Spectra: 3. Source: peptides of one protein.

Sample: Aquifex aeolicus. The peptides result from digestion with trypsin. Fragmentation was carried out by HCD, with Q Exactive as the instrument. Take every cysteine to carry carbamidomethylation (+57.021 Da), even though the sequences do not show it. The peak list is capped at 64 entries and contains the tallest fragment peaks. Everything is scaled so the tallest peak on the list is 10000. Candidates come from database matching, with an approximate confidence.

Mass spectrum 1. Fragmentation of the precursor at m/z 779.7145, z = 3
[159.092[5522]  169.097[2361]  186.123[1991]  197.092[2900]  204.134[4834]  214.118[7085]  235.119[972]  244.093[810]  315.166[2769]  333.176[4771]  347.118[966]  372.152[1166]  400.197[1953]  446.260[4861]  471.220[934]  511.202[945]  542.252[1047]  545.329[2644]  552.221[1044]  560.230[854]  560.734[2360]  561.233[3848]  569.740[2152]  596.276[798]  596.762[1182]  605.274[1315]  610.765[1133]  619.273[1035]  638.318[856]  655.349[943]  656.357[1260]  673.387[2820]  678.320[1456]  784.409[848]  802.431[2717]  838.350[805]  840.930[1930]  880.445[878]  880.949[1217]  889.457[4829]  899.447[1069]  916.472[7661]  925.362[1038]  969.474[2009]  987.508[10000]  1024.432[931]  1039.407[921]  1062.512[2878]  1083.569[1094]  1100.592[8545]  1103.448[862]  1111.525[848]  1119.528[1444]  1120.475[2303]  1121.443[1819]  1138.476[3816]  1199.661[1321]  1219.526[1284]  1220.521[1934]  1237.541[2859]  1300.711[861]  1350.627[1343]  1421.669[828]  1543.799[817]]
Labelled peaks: y2 +GK 204.134, y3 +E 333.176, y4 +I 446.260, y5 +V 545.329, y6 +Q 673.387, y7 +E 802.431, y8 +N 916.472, y9 +A 987.508, y10 +L 1100.592, y11 +V 1199.661, y12 +T 1300.711, y14 +DQ 1543.799, y15²⁺ +H 840.930, y16²⁺ +P 889.457, y17²⁺ +C 969.474, y18²⁺ +W 1062.512, y19²⁺ +N 1119.528, b2 +VN 214.118, b3 +W 400.197, b4 +C 560.230, b9 1138.476, b9²⁺ 569.740, b10 +V 1237.541, b10²⁺ 619.273, b11 +L 1350.627, b12 +A 1421.669, y3-H2O 315.166, y6-NH3 656.357, y8-NH3 899.447, y10-NH3 1083.569, y16-H2O²⁺ 880.445, y16-NH3²⁺ 880.949, b2-NH3 197.092, b9-NH3 1121.443, b9-H2O²⁺ 560.734, b10-H2O 1219.526, b10-NH3 1220.521, b10-NH3²⁺ 610.765, a2 186.123, internal-PH 235.119, internal-DQ 244.093, internal-WC 347.118, internal-NEQ 372.152, internal-NEQV 471.220, internal-PHDQTV 678.320, immonium W 159.092
Putative peptide: VNWCPHDQTVLANEQVIEGK (high, 99%)

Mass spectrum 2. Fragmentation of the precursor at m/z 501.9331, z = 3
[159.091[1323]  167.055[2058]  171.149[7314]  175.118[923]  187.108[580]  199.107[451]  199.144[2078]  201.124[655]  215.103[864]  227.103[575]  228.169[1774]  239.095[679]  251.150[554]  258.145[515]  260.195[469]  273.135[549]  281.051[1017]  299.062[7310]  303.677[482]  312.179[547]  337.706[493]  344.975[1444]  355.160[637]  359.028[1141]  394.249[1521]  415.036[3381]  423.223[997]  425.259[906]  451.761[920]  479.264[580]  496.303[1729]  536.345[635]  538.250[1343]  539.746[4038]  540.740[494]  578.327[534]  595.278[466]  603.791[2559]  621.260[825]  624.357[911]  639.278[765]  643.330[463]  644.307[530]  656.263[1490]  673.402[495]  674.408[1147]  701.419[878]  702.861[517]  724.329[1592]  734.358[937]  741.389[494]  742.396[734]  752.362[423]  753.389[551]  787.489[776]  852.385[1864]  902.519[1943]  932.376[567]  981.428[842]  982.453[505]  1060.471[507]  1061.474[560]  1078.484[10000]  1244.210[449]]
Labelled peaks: y3 +FEK 423.223, y4 +D 538.250, y5 +W 724.329, y7 +GA 852.385, y8 +E 981.428, y9 +P 1078.484, y9²⁺ 539.746, y10²⁺ +K 603.791, y12²⁺ +VV 702.861, b2 +VV 199.144, y2-H2O 258.145, y9-H2O 1060.471, y10-NH3²⁺ 595.278, a2 171.149, internal-PE-CO 199.107, internal-PE 227.103, internal-VK 228.169, internal-PEGA 355.160, internal-PEGAWD 656.263, immonium W 159.091, y9-H2O M+1 1061.474
Putative peptide: VVVKPEGAWDFEK (high, 99%)

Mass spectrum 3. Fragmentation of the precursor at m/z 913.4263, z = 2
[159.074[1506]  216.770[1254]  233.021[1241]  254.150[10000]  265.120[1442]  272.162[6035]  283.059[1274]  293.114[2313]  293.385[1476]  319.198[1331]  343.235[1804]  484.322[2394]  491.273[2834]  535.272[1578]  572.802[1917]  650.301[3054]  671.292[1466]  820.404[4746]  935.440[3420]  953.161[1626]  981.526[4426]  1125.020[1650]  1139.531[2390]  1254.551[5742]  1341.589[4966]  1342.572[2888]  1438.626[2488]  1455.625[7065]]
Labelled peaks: y3 +TAK 319.198, y5 +SE 535.272, y6 +D 650.301, y8 +GL 820.404, y9 +D 935.440, y11 +GF 1139.531, y12 +D 1254.551, y13 +S 1341.589, y13²⁺ 671.292, y14 +N 1455.625, b2 +GT 159.074, b3 +L 272.162, b3-H2O 254.150
Putative peptide: GTLVNSDGFDGLDSETAK (high, 99%)

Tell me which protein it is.
Leucine--tRNA ligase subunit alpha (leuS, O66680).

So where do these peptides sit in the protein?
VNWCPHDQTVLANEQVIEGK (155-174), VVVKPEGAWDFEK (386-398), GTLVNSDGFDGLDSETAK (405-422).

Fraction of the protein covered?
The covered part amounts to 51 of 634 residues (8%).